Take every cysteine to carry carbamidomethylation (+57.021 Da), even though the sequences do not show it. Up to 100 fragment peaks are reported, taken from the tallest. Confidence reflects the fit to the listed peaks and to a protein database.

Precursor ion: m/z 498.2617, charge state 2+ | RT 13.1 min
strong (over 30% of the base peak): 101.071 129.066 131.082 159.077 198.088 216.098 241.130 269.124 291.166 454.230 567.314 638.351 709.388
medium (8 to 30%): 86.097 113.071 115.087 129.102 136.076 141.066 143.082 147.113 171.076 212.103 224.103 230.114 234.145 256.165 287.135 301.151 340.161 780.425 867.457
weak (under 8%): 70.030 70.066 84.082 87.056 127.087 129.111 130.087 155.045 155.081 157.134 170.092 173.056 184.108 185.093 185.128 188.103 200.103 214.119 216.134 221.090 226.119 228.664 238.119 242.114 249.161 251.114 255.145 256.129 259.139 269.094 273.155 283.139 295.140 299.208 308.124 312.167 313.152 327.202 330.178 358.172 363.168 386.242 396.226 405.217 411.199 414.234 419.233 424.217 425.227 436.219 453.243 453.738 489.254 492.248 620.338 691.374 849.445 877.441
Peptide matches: {"GASAAAIYGSK": "99%"}
Mods: none; Chemical formula: C43H70N12O15; Calculated monoisotopic mass: 994.5084 Da; Error: +0.5 ppm; Cleavages seen: 9 of 10; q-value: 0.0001; Protein: TonB-dependent receptor (MXAN_4746, Q1D365); Location: 217-227; Organism: Myxococcus xanthus; Residues the ladder does not order: G1-A2
Peak labels: 709.39 y7; 101.07 a2; 129.07 b2; 454.23 y4; 638.35 y6; 198.09 b3-H2O; 131.08 int AS-CO; 159.08 int AS; 291.17 y3; 269.12 b4-H2O; 216.10 b3; 567.31 y5; 780.43 y8; 867.46 y9; 230.11 int ASA; 212.10 int ASA-H2O; 234.15 y2; 86.10 imm(L/I); 129.10 y1-H2O; 301.15 int ASAA; 147.11 y1; 143.08 int AA; 340.16 b5-H2O; 256.17 int AAI; 287.14 b4; 141.07 int AS-H2O; 136.08 imm(Y); 115.09 int AA-CO; 84.08 imm(K-NH3); 214.12 int AAA; 358.17 b5; 273.16 y3-H2O; 130.09 y1-NH3; 425.23 y9-H2O++; 411.20 b6-H2O; 216.13 y2-H2O; 185.13 int AI; 489.25 p-H2O++; 188.10 a3; 327.20 int AAAI; 436.22 y4-H2O; 308.12 int YGS; 620.34 y6-H2O; 691.37 y7-H2O; 157.13 int AI-CO; 330.18 a5; 849.45 y9-H2O; 259.14 a4; 221.09 int YG

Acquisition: Sample from Myxococcus xanthus DK 1622. Protein digestion was performed with trypsin. Instrument: Q Exactive.